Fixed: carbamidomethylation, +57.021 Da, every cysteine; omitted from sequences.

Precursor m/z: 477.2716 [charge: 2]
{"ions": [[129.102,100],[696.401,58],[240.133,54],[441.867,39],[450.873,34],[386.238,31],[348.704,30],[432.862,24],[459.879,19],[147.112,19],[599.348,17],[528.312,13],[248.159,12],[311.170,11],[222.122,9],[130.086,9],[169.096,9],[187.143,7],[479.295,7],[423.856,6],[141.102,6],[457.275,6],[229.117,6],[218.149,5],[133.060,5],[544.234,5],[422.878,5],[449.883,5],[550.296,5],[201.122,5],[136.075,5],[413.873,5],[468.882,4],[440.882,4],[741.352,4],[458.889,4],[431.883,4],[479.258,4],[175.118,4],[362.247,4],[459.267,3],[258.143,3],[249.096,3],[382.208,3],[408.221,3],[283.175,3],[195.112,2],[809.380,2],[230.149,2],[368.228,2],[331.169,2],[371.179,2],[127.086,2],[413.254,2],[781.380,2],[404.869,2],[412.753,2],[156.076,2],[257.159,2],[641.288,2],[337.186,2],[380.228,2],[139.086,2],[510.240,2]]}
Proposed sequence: EKPAAAPAAK [near certain]
Modifications: none | Backbone bonds with an ion: 8 of 9 | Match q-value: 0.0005 | Taxon: Mus musculus | Measured neutral mass: 952.529 Da | Order not fixed by the main ion series: P7-A8
Explained peaks:
147.112  y1
218.149  y2
386.238  y4
457.275  y5
528.312  y6
599.348  y7
696.401  y8
348.704  y8++
412.753  y9++
258.143  b2
129.102  y1-H2O
130.086  y1-NH3
201.122  y2-NH3
368.228  y4-H2O
240.133  b2-H2O
337.186  b3-H2O
408.221  b4-H2O
479.258  b5-H2O
550.296  b6-H2O
230.149  a2
141.102  internal PA-CO
169.096  internal PA
311.170  internal PAAA
413.254  y9++ iso1

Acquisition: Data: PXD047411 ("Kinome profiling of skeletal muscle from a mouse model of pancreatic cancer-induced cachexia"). The sample is from Mus musculus. Recorded for this sample: strain: C57BL/6J; material: quadriceps muscle; extract: multiplexed kinase inhibitor bead enrichment. enzyme=trypsin. Fragmentation was carried out by HCD, with Q Exactive HF as the instrument.